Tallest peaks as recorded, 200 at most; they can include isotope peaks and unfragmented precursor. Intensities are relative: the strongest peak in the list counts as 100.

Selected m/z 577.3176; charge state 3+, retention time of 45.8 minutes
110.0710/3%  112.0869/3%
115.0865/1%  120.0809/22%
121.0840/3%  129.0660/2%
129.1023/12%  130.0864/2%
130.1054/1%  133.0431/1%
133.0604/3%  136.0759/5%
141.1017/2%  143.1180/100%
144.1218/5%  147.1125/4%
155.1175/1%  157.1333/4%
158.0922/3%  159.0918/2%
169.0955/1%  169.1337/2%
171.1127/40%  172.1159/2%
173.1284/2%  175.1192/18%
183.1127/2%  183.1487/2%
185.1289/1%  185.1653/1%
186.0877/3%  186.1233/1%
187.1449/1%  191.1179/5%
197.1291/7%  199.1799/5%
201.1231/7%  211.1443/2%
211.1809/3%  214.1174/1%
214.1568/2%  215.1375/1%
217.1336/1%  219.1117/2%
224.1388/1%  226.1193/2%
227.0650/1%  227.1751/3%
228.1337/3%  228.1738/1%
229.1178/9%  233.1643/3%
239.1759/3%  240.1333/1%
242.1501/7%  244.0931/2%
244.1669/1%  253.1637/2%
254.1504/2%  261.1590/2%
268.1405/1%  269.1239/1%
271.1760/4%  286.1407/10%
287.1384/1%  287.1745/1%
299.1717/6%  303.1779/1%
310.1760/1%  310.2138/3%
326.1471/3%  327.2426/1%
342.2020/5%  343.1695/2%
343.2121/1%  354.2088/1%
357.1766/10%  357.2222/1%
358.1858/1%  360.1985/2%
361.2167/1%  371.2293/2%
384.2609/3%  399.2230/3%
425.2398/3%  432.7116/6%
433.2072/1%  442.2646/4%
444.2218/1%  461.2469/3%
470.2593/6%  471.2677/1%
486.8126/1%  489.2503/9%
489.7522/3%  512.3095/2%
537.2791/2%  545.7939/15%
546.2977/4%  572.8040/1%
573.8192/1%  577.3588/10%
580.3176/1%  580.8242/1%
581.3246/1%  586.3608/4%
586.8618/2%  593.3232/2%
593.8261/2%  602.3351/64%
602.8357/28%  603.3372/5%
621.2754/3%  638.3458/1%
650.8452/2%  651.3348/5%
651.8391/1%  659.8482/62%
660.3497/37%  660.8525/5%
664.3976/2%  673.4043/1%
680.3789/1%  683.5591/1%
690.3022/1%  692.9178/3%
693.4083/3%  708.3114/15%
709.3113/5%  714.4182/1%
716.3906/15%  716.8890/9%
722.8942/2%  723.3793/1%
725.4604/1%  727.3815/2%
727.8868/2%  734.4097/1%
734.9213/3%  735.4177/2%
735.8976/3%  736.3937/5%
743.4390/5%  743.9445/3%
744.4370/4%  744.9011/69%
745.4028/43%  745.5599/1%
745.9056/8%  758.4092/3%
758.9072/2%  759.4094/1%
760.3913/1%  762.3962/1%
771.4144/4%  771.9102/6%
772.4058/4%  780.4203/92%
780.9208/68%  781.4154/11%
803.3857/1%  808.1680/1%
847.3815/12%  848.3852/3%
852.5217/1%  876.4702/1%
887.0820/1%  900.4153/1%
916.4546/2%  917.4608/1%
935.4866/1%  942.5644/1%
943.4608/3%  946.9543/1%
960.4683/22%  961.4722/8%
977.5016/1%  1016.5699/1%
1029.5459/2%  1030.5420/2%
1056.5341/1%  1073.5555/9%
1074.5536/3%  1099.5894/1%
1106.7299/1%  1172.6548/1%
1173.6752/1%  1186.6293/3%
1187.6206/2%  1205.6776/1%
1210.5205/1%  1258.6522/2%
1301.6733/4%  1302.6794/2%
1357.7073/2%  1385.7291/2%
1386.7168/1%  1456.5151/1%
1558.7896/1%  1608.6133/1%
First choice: GLAGIDLILRSC[Carbamidomethyl]TGQR, secure, 99%
Modifications: carbamidomethylation on C12 | Molecular formula: C72H128N24O23S | Explained intensity: 77% | Observed mass: 1728.931 Da
Assignments: 143.1180 -> a2, 780.4203 -> y14^2, 744.9011 -> y13^2, 780.9208 -> y14^2 13C, 602.3351 -> y10^2, 659.8482 -> y11^2, 745.4028 -> y13^2 13C, 171.1127 -> b2, 660.3497 -> y11^2 13C, 602.8357 -> y10^2 13C, 960.4683 -> y8-17, 175.1192 -> y1, 716.3906 -> y12^2, 545.7939 -> y9^2, 708.3114 -> y6, 847.3815 -> y7-17, 781.4154 -> y14^2 13C2, 286.1407 -> GID internal, 357.1766 -> AGID internal, 716.8890 -> y12^2 13C, 489.2503 -> y8^2, 229.1178 -> ID internal, 1073.5555 -> y9-17, 745.9056 -> y13^2 13C2, 961.4722 -> y8-17 13C, 201.1231 -> ID-28 internal, 242.1501 -> b3, 432.7116 -> y7^2, 771.9102 -> y14-17^2, 299.1717 -> b4, 660.8525 -> y11^2 13C2, 736.3937 -> y13-17^2, 603.3372 -> y10^2 13C2, 199.1799 -> LI-28 internal, 651.3348 -> y11-17^2, 342.2020 -> IDL internal, 709.3113 -> y6 13C, 144.1218 -> a2 13C, 546.2977 -> y9^2 13C, 771.4144 -> y14-18^2, 271.1760 -> a4, 1301.6733 -> y11-17, 772.4058 -> y14-17^2 13C, 157.1333 -> LA-28 internal, 399.2230 -> GIDL internal, 848.3852 -> y7-17 13C, 158.0922 -> y1-17, 621.2754 -> y5, 461.2469 -> y4, 489.7522 -> y8^2 13C, 1074.5536 -> y9-17 13C, 227.1751 -> LI internal, 1186.6293 -> y10-17, 186.0877 -> GQ internal, 112.0869 -> imm. R-17, 735.8976 -> y13-18^2, 593.8261 -> y10-17^2, 214.1568 -> a3, 129.0660 -> AG internal, 360.1985 -> y3, 172.1159 -> b2 13C, 537.2791 -> y9-17^2, 650.8452 -> y11-18^2, 1302.6794 -> y11-17 13C, 343.1695 -> y3-17, 651.8391 -> y11-17^2 13C, 224.1388 -> b3-18, 133.0431 -> imm. C(cam), 977.5016 -> y8, 303.1779 -> y2, 357.2222 -> LRS internal, 444.2218 -> y4-17, 185.1289 -> LA internal, 690.3022 -> y6-18

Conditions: Sample details: run type: standard. Fragmentation technique: HCD. The sample consists of synthetic peptides.